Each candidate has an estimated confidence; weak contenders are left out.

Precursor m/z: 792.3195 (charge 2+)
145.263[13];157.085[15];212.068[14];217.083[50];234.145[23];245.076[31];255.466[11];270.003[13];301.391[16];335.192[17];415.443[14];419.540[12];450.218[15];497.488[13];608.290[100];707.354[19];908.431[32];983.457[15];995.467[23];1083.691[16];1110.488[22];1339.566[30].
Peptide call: DEGGDDSSNVSADTSK
Confidence: secure, 99%
Next best: nothing close
Molecular formula: C59H94N18O33; Calculated monoisotopic mass: 1582.6231 Da; Intensity explained: 70%; Cleavages seen: 9 of 15; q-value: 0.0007; Observed mass: 1582.624 Da; Cleavage: one end was not made by the enzyme; Order not shown by the fragments: D1-E2, G3-D5, S8-N9, S11-A12, S15-K16
Peaks accounted for: 608.290: y6, 217.083: a2, 908.431: y9, 245.076: b2, 1339.566: y14, 995.467: y10, 234.145: y2, 1110.488: y11, 707.354: y7, 335.192: y3, 450.218: y4

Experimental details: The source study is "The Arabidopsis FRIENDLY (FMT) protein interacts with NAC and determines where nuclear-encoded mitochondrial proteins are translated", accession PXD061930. Species sampled: Arabidopsis thaliana. Recorded for this sample: material: seedlings; time: 8 days growth, 6 h biotin labelling; medium: liquid medium; extract: streptavidin-purified biotinylated proteins, on-bead trypsin digest. The peptides come from proteins digested with trypsin. Spectra from Q Exactive Plus.